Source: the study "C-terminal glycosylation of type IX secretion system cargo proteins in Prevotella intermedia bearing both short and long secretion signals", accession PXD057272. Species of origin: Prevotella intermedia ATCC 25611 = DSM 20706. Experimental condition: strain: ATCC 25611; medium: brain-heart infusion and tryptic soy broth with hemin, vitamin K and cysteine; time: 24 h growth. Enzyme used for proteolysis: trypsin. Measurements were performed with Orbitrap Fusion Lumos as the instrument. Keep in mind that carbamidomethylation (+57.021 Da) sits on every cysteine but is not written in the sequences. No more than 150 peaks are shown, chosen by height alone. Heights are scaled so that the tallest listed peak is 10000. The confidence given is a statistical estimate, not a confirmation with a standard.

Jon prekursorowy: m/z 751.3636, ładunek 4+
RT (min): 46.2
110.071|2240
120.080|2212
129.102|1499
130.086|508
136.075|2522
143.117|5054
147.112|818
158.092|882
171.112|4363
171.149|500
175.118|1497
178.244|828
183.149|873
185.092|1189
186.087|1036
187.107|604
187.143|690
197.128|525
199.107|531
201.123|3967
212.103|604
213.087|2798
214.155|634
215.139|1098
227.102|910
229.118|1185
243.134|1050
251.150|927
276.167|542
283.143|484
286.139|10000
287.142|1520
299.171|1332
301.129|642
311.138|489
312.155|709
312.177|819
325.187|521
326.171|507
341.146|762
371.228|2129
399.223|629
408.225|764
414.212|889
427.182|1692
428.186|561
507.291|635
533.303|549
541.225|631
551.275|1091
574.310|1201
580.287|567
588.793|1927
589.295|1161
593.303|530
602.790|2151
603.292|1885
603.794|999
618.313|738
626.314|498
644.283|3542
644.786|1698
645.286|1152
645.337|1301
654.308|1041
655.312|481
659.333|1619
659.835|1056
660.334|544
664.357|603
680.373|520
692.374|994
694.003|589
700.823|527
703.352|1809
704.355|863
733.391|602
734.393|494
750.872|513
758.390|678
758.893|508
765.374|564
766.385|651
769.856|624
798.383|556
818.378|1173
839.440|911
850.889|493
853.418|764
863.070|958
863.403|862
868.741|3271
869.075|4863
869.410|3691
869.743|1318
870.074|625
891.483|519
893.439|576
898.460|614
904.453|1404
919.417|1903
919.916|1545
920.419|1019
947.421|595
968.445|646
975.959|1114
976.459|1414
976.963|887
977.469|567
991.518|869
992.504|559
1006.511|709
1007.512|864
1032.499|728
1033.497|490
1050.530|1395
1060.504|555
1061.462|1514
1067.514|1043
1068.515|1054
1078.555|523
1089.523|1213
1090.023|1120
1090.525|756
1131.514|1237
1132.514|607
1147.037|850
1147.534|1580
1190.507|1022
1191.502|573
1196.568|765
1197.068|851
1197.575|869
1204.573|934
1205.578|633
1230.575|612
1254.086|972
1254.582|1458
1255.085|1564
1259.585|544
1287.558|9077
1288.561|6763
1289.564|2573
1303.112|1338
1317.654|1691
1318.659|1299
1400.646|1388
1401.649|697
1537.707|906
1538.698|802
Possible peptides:
* GLDIPDVDNIIHYHLPENEDEYVHR - firm, 99%
Theoretical neutral mass: 3001.4206 Da
Bonds covered: 22 of 24
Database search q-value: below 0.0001
Measured neutral mass: 3001.425 Da
Residues whose order the peaks leave open: G1-L2, Y22-V23
Fragment ions: 110.071: immonium H; 136.075: immonium Y; 143.117: a2; 158.092: y1-NH3; 171.112: b2; 175.118: y1; 185.092: internal PD-CO; 199.107: internal PE-CO; 201.123: internal LD-CO; 213.087: internal PD; 227.102: internal PE; 229.118: internal LD; 251.150: internal IH; 286.139: b3; 287.142: b3 iso1; 301.129: internal HY; 312.155: internal PDV; 312.177: y2; 326.171: internal DIP; 341.146: internal PEN; 371.228: a4; 399.223: b4; 414.212: internal IHY; 427.182: internal PDVD; 428.186: internal PDVD iso1; 541.225: internal PDVDN; 551.275: internal IHYH; 574.310: y4; 644.283: y10(2+); 644.786: y10(2+) iso1; 645.286: y10(2+) iso2; 654.308: internal PDVDNI; 655.312: internal PDVDNI iso1; 700.823: y11(2+); 703.352: y5; 704.355: y5 iso1; 818.378: y6; 850.889: y13(2+); 868.741: y21(3+); 869.075: y21(3+) iso1; 869.410: y21(3+) iso2; 869.743: y21(3+) iso3; 898.460: b16-NH3(2+); 919.417: y14(2+); 919.916: y14(2+) iso1; 920.419: y14(2+) iso2; 947.421: y7; 975.959: y15(2+); 976.459: y15(2+) iso1; 976.963: y15(2+) iso2; 977.469: y15(2+) iso3; 1032.499: y16(2+); 1061.462: y8; 1089.523: y17(2+); 1090.023: y17(2+) iso1; 1090.525: y17(2+) iso2; 1147.037: y18(2+); 1147.534: y18(2+) iso1; 1190.507: y9; 1191.502: y9 iso1; 1196.568: y19(2+); 1197.068: y19(2+) iso1; 1197.575: y19(2+) iso2; 1254.086: y20(2+); 1254.582: y20(2+) iso1; 1255.085: y20(2+) iso2; 1287.558: y10; 1288.561: y10 iso1; 1289.564: y10 iso2; 1400.646: y11; 1401.649: y11 iso1; 1537.707: y12; 1538.698: y12 iso1